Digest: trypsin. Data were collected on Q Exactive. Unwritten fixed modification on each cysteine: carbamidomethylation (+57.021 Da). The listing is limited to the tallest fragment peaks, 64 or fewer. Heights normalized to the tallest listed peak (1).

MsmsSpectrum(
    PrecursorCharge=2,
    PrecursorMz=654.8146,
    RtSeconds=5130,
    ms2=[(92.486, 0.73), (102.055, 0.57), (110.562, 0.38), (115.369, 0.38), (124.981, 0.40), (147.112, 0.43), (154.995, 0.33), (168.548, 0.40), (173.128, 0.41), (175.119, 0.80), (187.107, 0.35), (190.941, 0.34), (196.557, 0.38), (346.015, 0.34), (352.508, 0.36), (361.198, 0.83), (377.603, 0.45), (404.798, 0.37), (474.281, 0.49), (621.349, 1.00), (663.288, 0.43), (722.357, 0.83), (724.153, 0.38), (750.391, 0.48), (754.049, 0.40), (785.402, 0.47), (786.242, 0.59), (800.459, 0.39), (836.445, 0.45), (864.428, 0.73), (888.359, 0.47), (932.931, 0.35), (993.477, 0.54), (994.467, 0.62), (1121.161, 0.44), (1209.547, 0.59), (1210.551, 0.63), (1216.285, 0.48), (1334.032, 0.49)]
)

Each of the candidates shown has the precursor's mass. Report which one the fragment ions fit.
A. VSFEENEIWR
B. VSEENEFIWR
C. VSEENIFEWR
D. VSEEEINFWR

It is B, VSEENEFIWR. Matched b and y fragment ions: 5 for A, 9 for B, 7 for C and 6 for D.

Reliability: almost certain, 99%
Assignments: 175.12 (y1), 361.20 (y2), 474.28 (y3), 621.35 (y4), 750.39 (y5), 864.43 (y6), 993.48 (y7), 1209.55 (y9), 187.11 (b2), 102.06 (imm(E)), 1210.55 (y9 iso1)